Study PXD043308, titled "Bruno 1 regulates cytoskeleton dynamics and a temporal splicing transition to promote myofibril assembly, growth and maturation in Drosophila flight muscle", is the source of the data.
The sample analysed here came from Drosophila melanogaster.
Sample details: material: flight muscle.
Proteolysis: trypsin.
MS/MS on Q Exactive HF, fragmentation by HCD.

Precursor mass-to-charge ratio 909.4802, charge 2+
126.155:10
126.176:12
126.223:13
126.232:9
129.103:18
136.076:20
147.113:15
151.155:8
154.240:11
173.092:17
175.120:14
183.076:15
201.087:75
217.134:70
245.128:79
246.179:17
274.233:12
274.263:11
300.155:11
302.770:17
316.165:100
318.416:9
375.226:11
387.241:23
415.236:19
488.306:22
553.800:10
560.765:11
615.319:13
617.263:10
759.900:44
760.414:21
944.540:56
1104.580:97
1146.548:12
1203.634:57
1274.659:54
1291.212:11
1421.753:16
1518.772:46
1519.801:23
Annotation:
| m/z | ion |
|---|---|
| 129.103 | y1-H2O |
| 147.113 | y1 |
| 173.092 | a2 |
| 183.076 | b2-H2O |
| 201.087 | b2 |
| 217.134 | int. PF-CO |
| 245.128 | int. PF |
| 246.179 | y2 |
| 300.155 | b3 |
| 316.165 | int. PFA |
| 375.226 | y3 |
| 415.236 | int. AVPF |
| 488.306 | y4 |
| 615.319 | b6 |
| 759.900 | y14++ |
| 944.540 | y9 |
| 1104.580 | y10 |
| 1203.634 | y11 |
| 1274.659 | y12 |
| 1421.753 | y13 |
| 1518.772 | y14 |
Rank 1: EAVPFAVC[Carbamidomethyl]GANTLLEVK - 99%
PTMs: carbamidomethylation on C8
Elemental formula: C81H132N20O25S
Monoisotopic mass: 1816.9393 Da
Mass error: +3.6 ppm
Intensity explained: 76%
Cleavages seen: 11 of 16
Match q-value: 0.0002
Protein's organism: Drosophila melanogaster
Precursor neutral mass: 1816.946 Da